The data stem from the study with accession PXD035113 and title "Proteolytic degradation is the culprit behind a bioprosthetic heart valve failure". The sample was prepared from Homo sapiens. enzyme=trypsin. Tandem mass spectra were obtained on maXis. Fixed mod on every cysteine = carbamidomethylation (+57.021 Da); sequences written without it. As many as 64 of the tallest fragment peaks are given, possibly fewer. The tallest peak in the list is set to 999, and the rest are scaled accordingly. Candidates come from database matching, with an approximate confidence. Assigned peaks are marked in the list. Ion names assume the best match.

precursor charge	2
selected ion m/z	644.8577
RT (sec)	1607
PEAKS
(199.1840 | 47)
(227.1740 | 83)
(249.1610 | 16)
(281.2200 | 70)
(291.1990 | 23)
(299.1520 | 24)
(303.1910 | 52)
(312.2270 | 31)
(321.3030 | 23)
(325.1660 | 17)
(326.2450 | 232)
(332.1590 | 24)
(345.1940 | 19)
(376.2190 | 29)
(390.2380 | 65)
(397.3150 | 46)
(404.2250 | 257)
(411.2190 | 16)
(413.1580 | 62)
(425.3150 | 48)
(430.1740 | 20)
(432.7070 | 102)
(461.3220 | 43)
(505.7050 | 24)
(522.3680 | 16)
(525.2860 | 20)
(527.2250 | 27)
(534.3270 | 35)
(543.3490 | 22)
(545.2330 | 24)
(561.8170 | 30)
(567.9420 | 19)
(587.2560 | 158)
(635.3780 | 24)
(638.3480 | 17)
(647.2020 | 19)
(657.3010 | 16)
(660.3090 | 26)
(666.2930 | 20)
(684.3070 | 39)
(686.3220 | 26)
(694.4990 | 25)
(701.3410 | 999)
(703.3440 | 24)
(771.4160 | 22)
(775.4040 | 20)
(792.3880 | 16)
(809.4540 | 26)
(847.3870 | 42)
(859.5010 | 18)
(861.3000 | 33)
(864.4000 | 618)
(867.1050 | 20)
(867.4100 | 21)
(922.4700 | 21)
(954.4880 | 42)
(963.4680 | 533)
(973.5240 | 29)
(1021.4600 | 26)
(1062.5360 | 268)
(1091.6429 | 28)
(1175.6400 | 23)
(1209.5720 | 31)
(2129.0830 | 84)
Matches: unassigned
Measured neutral mass: 1287.701 Da